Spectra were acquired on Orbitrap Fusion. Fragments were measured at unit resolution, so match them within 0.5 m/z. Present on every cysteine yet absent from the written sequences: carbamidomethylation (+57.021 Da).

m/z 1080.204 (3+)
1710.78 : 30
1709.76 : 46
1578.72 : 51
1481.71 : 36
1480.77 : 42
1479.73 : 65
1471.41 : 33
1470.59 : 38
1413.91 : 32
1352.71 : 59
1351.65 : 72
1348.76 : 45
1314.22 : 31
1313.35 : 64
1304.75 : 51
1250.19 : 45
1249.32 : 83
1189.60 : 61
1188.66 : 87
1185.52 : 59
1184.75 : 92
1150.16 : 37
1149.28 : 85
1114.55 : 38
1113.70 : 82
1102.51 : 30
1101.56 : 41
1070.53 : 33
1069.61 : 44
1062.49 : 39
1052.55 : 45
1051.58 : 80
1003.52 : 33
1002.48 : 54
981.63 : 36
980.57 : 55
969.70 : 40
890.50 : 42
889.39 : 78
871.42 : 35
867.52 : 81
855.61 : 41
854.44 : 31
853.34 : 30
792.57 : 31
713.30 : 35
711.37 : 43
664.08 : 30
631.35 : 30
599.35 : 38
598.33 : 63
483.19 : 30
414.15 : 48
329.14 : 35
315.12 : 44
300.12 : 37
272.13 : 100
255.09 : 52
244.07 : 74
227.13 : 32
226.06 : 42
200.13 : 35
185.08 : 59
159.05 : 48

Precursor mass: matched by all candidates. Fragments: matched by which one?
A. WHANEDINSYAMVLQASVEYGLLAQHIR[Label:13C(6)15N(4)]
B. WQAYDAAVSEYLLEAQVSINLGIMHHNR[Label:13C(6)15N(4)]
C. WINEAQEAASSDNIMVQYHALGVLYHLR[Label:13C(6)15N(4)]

C, i.e. WINEAQEAASSDNIMVQYHALGVLYHLR[Label:13C(6)15N(4)].

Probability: 0.99
Fragment ions: 159.05 [Imm-W], 185.08 [y_1], 272.13 [a_2], 300.12 [b_2], 414.15 [b_3], 598.33 [y_4], 711.37 [y_5], 853.34 [b_7-H2O], 855.61 [y_14^2+], 867.52 [y_7], 871.42 [b_7 or b_16-H2O^2+], 980.57 [y_8], 981.63 [y_8 isotope], 1051.58 [y_9], 1052.55 [y_9 isotope], 1113.70 [y_19^2+], 1149.28 [y_20^2+], 1184.75 [y_21^2+], 1188.66 [y_10], 1189.60 [y_10 isotope], 1249.32 [y_22^2+], 1313.35 [y_23^2+], 1348.76 [y_24^2+], 1351.65 [y_11], 1352.71 [y_11 isotope], 1479.73 [y_12], 1480.77 [y_12 isotope], 1578.72 [y_13], 1709.76 [y_14], 1710.78 [y_14 isotope]